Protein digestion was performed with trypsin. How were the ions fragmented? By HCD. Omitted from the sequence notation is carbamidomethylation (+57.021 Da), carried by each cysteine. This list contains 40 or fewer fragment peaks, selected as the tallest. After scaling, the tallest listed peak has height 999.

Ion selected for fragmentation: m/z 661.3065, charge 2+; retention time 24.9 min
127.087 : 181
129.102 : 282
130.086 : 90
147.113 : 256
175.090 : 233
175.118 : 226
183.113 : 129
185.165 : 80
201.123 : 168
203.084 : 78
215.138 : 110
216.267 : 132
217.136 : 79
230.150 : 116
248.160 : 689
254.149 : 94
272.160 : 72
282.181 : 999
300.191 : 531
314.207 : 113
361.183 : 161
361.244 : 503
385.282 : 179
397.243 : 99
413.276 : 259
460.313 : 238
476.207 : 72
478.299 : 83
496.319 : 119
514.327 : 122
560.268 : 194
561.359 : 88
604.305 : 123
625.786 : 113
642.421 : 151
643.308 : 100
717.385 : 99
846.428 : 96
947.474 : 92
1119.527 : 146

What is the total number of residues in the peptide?
Number of residues: 12.

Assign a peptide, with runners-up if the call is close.
AMGDTEIKDGER
Probability: 99%
Other possibilities: none in contention

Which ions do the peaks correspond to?
175.09: a2 | 175.12: y1 | 203.08: b2 | 361.18: y3 | 476.21: y4 | 560.27: y10(2+) | 604.31: y5 | 625.79: y11(2+) | 717.39: y6 | 846.43: y7 | 947.47: y8 | 1119.53: y10

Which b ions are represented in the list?
b2.

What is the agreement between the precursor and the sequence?
With a calculated m/z of 661.3063, the error comes to +0.4 ppm.

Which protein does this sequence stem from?
Coatomer subunit beta' (Copb2, O55029), residues 329 to 340.

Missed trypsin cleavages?
Yes; the enzyme missed 1, after K8.